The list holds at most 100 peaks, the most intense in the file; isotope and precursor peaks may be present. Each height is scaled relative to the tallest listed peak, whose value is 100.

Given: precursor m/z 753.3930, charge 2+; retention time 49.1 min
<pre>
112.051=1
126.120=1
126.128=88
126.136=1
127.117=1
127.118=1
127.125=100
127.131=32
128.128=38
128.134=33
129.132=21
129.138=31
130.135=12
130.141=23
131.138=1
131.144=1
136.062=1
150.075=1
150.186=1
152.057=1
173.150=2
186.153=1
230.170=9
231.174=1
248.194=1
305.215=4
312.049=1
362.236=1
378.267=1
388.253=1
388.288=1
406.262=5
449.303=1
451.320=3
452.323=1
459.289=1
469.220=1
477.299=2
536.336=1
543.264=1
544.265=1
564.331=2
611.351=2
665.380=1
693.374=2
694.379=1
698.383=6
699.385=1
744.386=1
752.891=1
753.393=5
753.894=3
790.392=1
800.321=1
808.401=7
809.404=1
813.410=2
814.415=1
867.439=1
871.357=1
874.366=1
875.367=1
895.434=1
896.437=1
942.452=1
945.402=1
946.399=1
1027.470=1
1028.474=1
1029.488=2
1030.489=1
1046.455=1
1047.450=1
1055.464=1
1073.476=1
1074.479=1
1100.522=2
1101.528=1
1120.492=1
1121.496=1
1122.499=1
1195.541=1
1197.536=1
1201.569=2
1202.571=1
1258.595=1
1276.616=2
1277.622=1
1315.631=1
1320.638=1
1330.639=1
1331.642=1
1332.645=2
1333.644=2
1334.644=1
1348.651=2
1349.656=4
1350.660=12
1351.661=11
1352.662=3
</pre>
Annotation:
y1	451.320
y2	611.351
y3	698.383
y4	813.410
y5	942.452
y6	1029.488
y7	1100.522
b1	406.262
b2	477.299
b3	564.331
b4	693.374
b5	808.401
b6	895.434
b7	1055.464
b2-H2O	459.289
b5-H2O	790.392
a1	378.267
a2	449.303
a3	536.336
a4	665.380
a6	867.439
a7	1027.470
precursor-H2O++	744.386
precursor++	753.393
whole tag	305.215
tag reporter	126.120
tag reporter	126.128
tag reporter	126.136
tag reporter	127.118
tag reporter	127.125
tag reporter	127.131
tag reporter	128.128
tag reporter	128.134
tag reporter	129.132
tag reporter	129.138
tag reporter	130.135
tag reporter	130.141
tag reporter	131.138
tag reporter	131.144
y1 iso1	452.323
b4 iso1	694.379
y3 iso1	699.385
precursor++ iso1	753.894
b5 iso1	809.404
y4 iso1	814.415
b6 iso1	896.437
a7 iso1	1028.474
y6 iso1	1030.489
y7 iso1	1101.528
Interpretation: (tmtpro)-TASEDSC(cam)K(tmtpro) - secure
Mods: a TMTpro tag on the N-terminus, carbamidomethylation on C7 and a TMTpro tag on K8
Precursor mass error: +1.7 ppm
Intensity explained: 86%
Cleavages seen: 7 of 7
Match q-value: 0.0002
From protein: Desmoplakin (DSP, P15924)
Location: 1583-1590
Measured neutral mass: 1504.771 Da

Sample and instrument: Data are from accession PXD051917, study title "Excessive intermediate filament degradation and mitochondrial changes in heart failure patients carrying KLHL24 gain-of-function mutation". Sample: Homo sapiens. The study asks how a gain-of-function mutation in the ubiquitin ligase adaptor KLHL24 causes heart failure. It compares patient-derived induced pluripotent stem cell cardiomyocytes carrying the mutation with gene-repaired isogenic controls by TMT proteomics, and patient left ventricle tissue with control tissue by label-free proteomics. The digest was prepared with trypsin. The instrument in this experiment was Orbitrap Exploris 480; ions were fragmented by HCD.